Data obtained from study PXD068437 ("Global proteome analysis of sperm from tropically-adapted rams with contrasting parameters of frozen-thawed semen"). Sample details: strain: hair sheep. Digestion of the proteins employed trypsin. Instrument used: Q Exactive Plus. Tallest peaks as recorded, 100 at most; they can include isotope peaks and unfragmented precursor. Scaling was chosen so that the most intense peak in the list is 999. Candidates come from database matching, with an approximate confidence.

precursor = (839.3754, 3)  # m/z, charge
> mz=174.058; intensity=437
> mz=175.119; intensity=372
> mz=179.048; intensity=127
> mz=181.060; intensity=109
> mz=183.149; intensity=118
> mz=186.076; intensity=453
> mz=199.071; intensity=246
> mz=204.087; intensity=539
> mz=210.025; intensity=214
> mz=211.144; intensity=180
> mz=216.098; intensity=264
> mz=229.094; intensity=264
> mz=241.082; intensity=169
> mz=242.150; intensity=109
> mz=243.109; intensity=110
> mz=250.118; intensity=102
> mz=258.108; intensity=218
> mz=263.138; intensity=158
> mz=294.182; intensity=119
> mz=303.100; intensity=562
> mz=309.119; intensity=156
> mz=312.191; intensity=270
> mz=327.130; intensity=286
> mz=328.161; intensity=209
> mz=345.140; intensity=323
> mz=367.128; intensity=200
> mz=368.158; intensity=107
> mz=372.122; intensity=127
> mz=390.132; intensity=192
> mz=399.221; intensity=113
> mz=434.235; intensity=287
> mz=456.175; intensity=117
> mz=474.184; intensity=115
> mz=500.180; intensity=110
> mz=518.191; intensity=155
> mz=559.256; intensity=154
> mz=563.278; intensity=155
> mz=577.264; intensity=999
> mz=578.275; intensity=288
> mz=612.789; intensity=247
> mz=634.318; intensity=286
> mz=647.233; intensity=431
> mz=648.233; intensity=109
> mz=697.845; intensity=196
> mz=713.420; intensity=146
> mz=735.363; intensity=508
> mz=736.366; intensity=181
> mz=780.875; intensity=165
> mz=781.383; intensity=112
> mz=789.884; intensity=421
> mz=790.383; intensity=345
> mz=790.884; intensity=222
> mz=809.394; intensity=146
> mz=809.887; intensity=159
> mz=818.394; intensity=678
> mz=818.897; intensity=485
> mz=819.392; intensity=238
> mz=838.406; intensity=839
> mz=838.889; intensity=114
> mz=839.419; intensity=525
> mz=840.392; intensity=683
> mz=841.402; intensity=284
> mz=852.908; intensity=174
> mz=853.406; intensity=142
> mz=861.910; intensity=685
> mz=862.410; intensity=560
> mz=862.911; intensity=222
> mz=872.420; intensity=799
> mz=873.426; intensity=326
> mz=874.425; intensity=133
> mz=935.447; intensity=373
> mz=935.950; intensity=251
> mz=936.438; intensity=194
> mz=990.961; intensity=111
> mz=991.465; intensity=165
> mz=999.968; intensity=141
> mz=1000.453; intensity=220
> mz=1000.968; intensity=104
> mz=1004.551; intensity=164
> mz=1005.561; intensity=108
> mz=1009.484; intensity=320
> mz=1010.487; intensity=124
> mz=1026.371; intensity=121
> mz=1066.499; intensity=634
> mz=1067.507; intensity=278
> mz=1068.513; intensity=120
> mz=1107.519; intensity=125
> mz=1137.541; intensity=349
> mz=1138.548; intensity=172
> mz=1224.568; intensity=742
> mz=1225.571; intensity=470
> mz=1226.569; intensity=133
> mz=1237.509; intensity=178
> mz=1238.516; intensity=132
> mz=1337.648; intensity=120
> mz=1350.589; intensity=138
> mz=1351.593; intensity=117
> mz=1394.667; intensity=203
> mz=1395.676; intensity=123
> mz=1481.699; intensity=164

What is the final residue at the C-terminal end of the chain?
Arginine, symbol R.

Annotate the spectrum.
ion	m/z
y1 +R	175.119
y4 +TSA	434.235
y5 +E	563.278
y6 +A	634.318
y7 +T	735.363
y8 +H	872.420
y9 +H	1009.484
y10 +G	1066.499
y11 +A	1137.541
y12 +S	1224.568
y12^2	612.789
y13 +L	1337.648
y14 +G	1394.667
y14^2	697.845
y15 +S	1481.699
y16^2 +P	789.884
y17^2 +G	818.394
y18^2 +S	861.910
y19^2 +F	935.447
y20^2 +E	999.968
y22^2 +SQ	1107.519
b1 +(+42.01)-M	174.058
b2 +E	303.100
b3 +S	390.132
b4 +Q	518.191
b5 +E	647.233
y9-H2O	991.465
y16-H2O^2	780.875
y17-H2O^2	809.394
y17-NH3^2	809.887
y18-H2O^2	852.908
y20-H2O^2	990.961
b3-H2O	372.122
b4-H2O	500.180
internal-SQ	216.098
internal-QE	258.108
internal-ESQ-H2O	327.130
internal-ESQ	345.140
internal-ESQE	474.184
b5+i	648.233
y7+i	736.366
y16-H2O^2+i	781.383
y16^2+i	790.383
y16^2+2i	790.884
y17^2+i	818.897
y17^2+2i	819.392
y18-H2O^2+i	853.406
y18^2+i	862.410
y18^2+2i	862.911
y8+i	873.426
y8+2i	874.425
y19^2+i	935.950
y9+i	1010.487
y10+i	1067.507
y10+2i	1068.513
y11+i	1138.548
y12+i	1225.571
y12+2i	1226.569
y14+i	1395.676

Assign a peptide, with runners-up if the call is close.
(+42.01)-MESQEFSGPSGLSAGHHTAETSAR, 0.99

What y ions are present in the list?
y1, y4, y5, y6, y7, y8, y9, y10, y11, y12, y13, y14, y15, y16, y17, y18, y19, y20 and y22.

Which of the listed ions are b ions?
b1, b2, b3, b4 and b5.

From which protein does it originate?
Testicular haploid expressed gene protein-like (JEQ12_017432, A0A836A4J3), residues 1 to 24.